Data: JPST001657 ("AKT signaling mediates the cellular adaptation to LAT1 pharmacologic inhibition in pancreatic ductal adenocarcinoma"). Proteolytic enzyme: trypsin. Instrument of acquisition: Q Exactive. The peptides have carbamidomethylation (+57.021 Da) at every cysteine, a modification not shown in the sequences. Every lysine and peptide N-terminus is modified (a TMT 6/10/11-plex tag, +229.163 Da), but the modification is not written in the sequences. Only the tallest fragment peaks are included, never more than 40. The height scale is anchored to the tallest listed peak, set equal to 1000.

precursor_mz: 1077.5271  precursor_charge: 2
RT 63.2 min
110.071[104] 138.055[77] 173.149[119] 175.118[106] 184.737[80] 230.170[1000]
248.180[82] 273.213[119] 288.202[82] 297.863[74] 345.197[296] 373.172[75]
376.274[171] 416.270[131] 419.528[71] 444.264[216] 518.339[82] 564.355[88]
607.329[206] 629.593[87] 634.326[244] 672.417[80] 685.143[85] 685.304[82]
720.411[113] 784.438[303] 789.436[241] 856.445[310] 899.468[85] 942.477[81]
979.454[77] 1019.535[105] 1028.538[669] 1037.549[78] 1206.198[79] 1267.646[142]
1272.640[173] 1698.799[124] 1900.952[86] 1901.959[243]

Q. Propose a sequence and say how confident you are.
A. DVYLS(+79.97)PRDDGYSTK
Match confidence: 0.99
Other contenders: n/a

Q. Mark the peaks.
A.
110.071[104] [?] 138.055[77] [?] 173.149[119] [?] 175.118[106] [?] 184.737[80] [?] 230.170[1000] [tag ion]
248.180[82] [?] 273.213[119] [?] 288.202[82] [?] 297.863[74] [?] 345.197[296] [b1] 373.172[75] [?]
376.274[171] [y1] 416.270[131] [a2] 419.528[71] [?] 444.264[216] [b2] 518.339[82] [?] 564.355[88] [y3]
607.329[206] [b3] 629.593[87] [?] 634.326[244] [y9 2+] 672.417[80] [?] 685.143[85] [?] 685.304[82] [?]
720.411[113] [b4] 784.438[303] [y5] 789.436[241] [b5-H3PO4] 856.445[310] [y13-H3PO4 2+] 899.468[85] [y6] 942.477[81] [?]
979.454[77] [?] 1019.535[105] [?] 1028.538[669] [p-H3PO4 2+] 1037.549[78] [?] 1206.198[79] [?] 1267.646[142] [y9]
1272.640[173] [b9-H3PO4] 1698.799[124] [?] 1900.952[86] [?] 1901.959[243] [?]

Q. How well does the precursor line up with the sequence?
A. The calculated m/z comes out at 1077.5297, for an error of -2.4 ppm.

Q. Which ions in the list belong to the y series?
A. y1, y3, y5, y6 and y9.

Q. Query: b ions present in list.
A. b1, b2, b3 and b4.

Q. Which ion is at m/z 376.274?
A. Ion: y1. m/z: 376.274. Corresponds to the last residue (K), charge 1+.